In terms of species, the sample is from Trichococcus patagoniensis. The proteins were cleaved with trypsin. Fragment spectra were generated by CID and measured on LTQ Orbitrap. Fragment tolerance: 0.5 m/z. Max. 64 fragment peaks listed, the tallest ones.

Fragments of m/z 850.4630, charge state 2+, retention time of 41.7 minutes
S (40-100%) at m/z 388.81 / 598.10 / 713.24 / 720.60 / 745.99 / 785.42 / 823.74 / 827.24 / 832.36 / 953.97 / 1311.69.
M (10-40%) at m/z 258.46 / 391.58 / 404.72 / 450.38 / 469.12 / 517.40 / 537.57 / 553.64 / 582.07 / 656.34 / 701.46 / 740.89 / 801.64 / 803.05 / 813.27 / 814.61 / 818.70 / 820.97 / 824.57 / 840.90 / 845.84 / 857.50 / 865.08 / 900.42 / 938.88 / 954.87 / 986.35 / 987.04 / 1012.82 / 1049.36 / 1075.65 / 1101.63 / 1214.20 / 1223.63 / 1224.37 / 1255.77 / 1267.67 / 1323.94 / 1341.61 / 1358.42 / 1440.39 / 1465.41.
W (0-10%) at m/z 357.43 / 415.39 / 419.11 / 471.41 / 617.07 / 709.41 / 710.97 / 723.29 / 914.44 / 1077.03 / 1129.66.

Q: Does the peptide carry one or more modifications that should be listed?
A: No.

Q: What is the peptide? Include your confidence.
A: MQEPLFIQPVLQEK [99%]

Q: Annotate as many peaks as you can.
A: 713.24 y6, 1101.63 y9, 1311.69 y11, 656.34 y11^2, 720.60 y12^2, 785.42 y13^2, 388.81 b3, 745.99 b6, 469.12 b4-17, 582.07 b5-17

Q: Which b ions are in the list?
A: b3 and b6.

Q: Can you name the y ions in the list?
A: y6, y9, y11, y12 and y13.

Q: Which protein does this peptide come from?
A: Mannose-6-phosphate isomerase (C8U37_12011, A0A2T5ID71), residues 1 to 14.